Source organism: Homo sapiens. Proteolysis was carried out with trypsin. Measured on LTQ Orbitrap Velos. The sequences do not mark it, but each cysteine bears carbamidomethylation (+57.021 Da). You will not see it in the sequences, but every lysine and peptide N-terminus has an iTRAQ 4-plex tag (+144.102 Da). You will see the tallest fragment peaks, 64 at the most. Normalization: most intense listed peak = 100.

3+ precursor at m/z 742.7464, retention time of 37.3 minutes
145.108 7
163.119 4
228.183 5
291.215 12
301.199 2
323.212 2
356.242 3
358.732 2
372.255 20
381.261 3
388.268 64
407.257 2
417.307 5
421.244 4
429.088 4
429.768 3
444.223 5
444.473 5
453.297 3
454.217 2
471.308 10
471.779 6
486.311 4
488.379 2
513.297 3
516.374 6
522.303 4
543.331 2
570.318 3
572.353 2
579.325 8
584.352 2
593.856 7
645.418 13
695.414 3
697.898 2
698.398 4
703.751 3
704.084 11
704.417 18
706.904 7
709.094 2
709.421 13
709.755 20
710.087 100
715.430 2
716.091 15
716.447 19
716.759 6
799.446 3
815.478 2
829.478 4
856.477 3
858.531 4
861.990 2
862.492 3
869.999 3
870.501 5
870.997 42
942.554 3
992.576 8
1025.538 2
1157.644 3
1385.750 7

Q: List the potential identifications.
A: KVEAPETNIDKT(+79.97)PK
Reliability: 99%

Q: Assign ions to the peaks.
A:
| m/z | ion |
|---|---|
| 145.108 | cleaved tag |
| 291.215 | y1 |
| 323.212 | b3^2+ |
| 358.732 | b4^2+ |
| 372.255 | y4-H3PO4^2+ |
| 388.268 | y2 |
| 407.257 | b5^2+ |
| 417.307 | b1 |
| 421.244 | y4^2+ |
| 429.768 | y5-H3PO4^2+ |
| 454.217 | int. KT(+79.97) |
| 471.308 | y3-H3PO4 |
| 471.779 | b6^2+ |
| 486.311 | y6-H3PO4^2+ |
| 488.379 | a2 |
| 513.297 | b7-H2O^2+ |
| 516.374 | b2 |
| 522.303 | b7^2+ |
| 543.331 | y7-H3PO4^2+ |
| 570.318 | b8-H2O^2+ |
| 579.325 | b8^2+ |
| 593.856 | y8-H3PO4^2+ |
| 645.418 | b3 |
| 706.904 | y10-H3PO4^2+ |
| 710.087 | p-H3PO4^3+ |
| 829.478 | b11^2+ |
| 856.477 | y13-H3PO4^2+ |
| 858.531 | y5-H3PO4 |
| 870.997 | b12-H3PO4^2+ |
| 942.554 | b6 |
| 1157.644 | b8 |
| 1385.750 | b10 |

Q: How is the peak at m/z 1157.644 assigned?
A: The ion observed at m/z 1157.644 is b8. It represents the first 8 residues (KVEAPETN), charge 1+.

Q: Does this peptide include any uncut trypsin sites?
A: n = 2; after K1 and K11.

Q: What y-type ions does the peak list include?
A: y1, y2 and y4.

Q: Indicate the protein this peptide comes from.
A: Zinc finger CCCH domain-containing protein 11A (ZC3H11A, O75152), residues 310 to 323.